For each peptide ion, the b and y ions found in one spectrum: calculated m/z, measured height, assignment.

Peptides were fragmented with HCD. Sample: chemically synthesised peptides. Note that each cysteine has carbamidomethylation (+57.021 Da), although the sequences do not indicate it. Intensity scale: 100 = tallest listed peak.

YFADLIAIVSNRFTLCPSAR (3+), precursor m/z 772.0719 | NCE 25
```
[175.1190] 2 = y1
[311.1390] 37 = b2
[382.1761] 9 = b3
[430.2408] 2 = y4
[497.2031] 13 = b4
[610.2871] 16 = b5
[611.3115] 9 = y10(2+)
[654.8275] 20 = y11(2+)
[682.3721] 3 = b12(2+)
[703.3556] 2 = y6
[704.3617] 28 = y12(2+)
[723.3712] 11 = b6
[760.9037] 28 = y13(2+)
[794.4083] 6 = b7
[796.4223] 92 = y14(2+)
[804.4033] 2 = y7
[852.9644] 57 = y15(2+)
[907.4924] 3 = b8
[909.5063] 18 = y16(2+)
[967.0198] 33 = y17(2+)
[1002.5384] 100 = y18(2+)
[1076.0726] 11 = y19(2+)
```

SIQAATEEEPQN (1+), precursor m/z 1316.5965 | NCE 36
```
[201.1234] 27 = b2
[261.1194] 24 = y2
[329.1819] 69 = b3
[358.1721] 100 = y3
[400.2191] 46 = b4
[471.2562] 8 = b5
```

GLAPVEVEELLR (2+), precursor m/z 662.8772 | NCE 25
```
[171.1128] 13 = b2
[175.1190] 2 = y1
[242.1499] 9 = b3
[542.3058] 100 = y9(2+)
[567.3137] 3 = b6
[577.8244] 23 = y10(2+)
[659.3723] 6 = y5
[758.4407] 5 = y6
[887.4833] 10 = y7
[986.5517] 5 = y8
[1083.6045] 19 = y9
[1154.6416] 3 = y10
```

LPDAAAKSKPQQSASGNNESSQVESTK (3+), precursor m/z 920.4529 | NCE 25
```
[147.1128] 10 = y1
[211.1441] 22 = b2
[248.1605] 14 = y2
[326.1711] 22 = b3
[335.1925] 53 = y3
[397.2082] 30 = b4
[464.2351] 38 = y4
[468.2453] 37 = b5
[539.2824] 32 = b6
[554.3115] 13 = b11(2+)
[563.3035] 19 = y5
[618.3408] 36 = b12(2+)
[661.8568] 37 = b13(2+)
[667.3774] 42 = b7
[683.8077] 8 = y13(2+)
[691.3621] 7 = y6
[697.3754] 92 = b14(2+)
[740.8914] 70 = b15(2+)
[754.4094] 13 = b8
[769.4021] 29 = b16(2+)
[778.3941] 19 = y7
[826.4235] 42 = b17(2+)
[865.4261] 44 = y8
[882.5043] 48 = b9
[939.4272] 100 = y18(2+)
[947.9663] 53 = b19(2+)
[991.4823] 25 = b20(2+)
[994.4688] 19 = y9
[1003.4747] 21 = y19(2+)
[1034.9983] 8 = b21(2+)
[1046.9907] 69 = y20(2+)
[1099.0276] 18 = b22(2+)
[1108.5117] 22 = y10
[1111.0382] 52 = y21(2+)
[1146.5568] 47 = y22(2+)
[1148.5619] 24 = b23(2+)
[1182.0753] 32 = y23(2+)
[1213.0831] 32 = b24(2+)
[1217.5939] 29 = y24(2+)
[1222.5546] 11 = y11
[1256.5991] 10 = b25(2+)
[1275.1073] 43 = y25(2+)
[1279.5760] 38 = y12
[1307.1229] 10 = b26(2+)
[1323.6337] 9 = y26(2+)
[1366.6080] 47 = y13
[1437.6453] 17 = y14
```

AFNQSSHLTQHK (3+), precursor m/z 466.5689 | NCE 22
```
[147.1128] 1 = y1
[219.1128] 14 = b2
[284.1717] 1 = y2
[333.1557] 1 = b3
[382.2141] 1 = y6(2+)
[425.7301] 1 = y7(2+)
[469.2462] 6 = y8(2+)
[513.2780] 1 = y4
[533.2755] 8 = y9(2+)
[590.2969] 100 = y10(2+)
[626.3621] 1 = y5
[663.8311] 13 = y11(2+)
[763.4210] 1 = y6
[850.4530] 1 = y7
[937.4850] 1 = y8
```

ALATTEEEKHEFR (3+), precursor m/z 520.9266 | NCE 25
```
[175.1190] 1 = y1
[185.1284] 19 = b2
[256.1656] 3 = b3
[294.6481] 1 = y4(2+)
[322.1874] 2 = y2
[357.2133] 1 = b4
[358.6956] 1 = y5(2+)
[423.2169] 1 = y6(2+)
[451.2299] 1 = y3
[458.2609] 1 = b5
[487.7382] 1 = y7(2+)
[552.2595] 2 = y8(2+)
[555.7749] 1 = b10(2+)
[588.2889] 2 = y4
[602.7833] 9 = y9(2+)
[620.2962] 1 = b11(2+)
[653.3071] 25 = y10(2+)
[688.8257] 100 = y11(2+)
[693.8304] 1 = b12(2+)
[716.3839] 1 = y5
[745.3677] 3 = y12(2+)
[845.4265] 1 = y6
[973.4836] 1 = b9
[974.4690] 1 = y7
[1103.5116] 1 = y8
[1204.5593] 1 = y9
```

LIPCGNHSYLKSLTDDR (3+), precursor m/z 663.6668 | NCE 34
```
[175.1190] 80 = y1
[227.1754] 23 = b2
[290.1459] 80 = y2
[405.1729] 10 = y3
[417.7194] 10 = y7(2+)
[506.2205] 22 = y4
[619.3046] 27 = y5
[642.3319] 11 = b11(2+)
[667.8386] 14 = y11(2+)
[706.3366] 99 = y6
[753.3708] 30 = y13(2+)
[833.3861] 69 = y14(2+)
[834.4316] 56 = y7
[881.9125] 100 = y15(2+)
[947.5156] 23 = y8
[1110.5790] 25 = y9
[1197.6110] 26 = y10
```

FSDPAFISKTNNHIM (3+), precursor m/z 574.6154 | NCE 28
```
[150.0583] 11 = y1
[235.1077] 23 = b2
[263.1424] 5 = y2
[350.1347] 13 = b3
[400.2013] 3 = y3
[472.7346] 2 = y8(2+)
[529.2766] 5 = y9(2+)
[602.8108] 15 = y10(2+)
[628.2872] 2 = y5
[638.3293] 10 = y11(2+)
[665.2930] 4 = b6
[686.8557] 100 = y12(2+)
[729.3348] 9 = y6
[730.3519] 6 = b13(2+)
[744.3692] 55 = y13(2+)
[778.3770] 5 = b7
[787.8852] 55 = y14(2+)
[857.4298] 4 = y7
[944.4619] 14 = y8
[1057.5459] 7 = y9
[1204.6143] 3 = y10
```

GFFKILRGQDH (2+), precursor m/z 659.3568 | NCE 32
```
[156.0768] 96 = y1
[205.0972] 27 = b2
[271.1037] 17 = y2
[352.1656] 14 = b3
[456.1837] 16 = y4
[480.2605] 8 = b4
[483.7776] 36 = y8(2+)
[557.3118] 69 = y9(2+)
[581.8220] 37 = b10(2+)
[593.3446] 27 = b5
[612.2849] 25 = y5
[630.8460] 5 = y10(2+)
[706.4286] 6 = b6
[725.3689] 66 = y6
[838.4530] 100 = y7
[862.5298] 14 = b7
[919.5512] 4 = b8
[966.5479] 52 = y8
[1047.6099] 19 = b9
[1113.6163] 19 = y9
[1162.6367] 75 = b10
```